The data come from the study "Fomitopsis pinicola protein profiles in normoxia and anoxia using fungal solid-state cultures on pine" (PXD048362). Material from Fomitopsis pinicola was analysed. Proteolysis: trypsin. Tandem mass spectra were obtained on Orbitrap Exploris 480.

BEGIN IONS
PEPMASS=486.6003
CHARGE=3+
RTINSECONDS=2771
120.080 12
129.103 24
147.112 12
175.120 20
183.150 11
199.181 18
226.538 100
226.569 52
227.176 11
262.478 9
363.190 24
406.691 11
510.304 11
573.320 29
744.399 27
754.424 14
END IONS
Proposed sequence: KVNAPLMMPISEK
Confidence: 90%
Mods: none
Calculated mass: 1456.7782 Da
Share of listed intensity explained: 30%
Protein: Eukaryotic peptide chain release factor GTP-binding subunit (FOMPIDRAFT_1035273, S8EHD3)
Position in protein: 376-388
Measured neutral mass: 1456.779 Da
Annotation:
mz,ion
129.103,y1-H2O
147.112,y1
363.190,y3
510.304,b5
573.320,y5
754.424,b7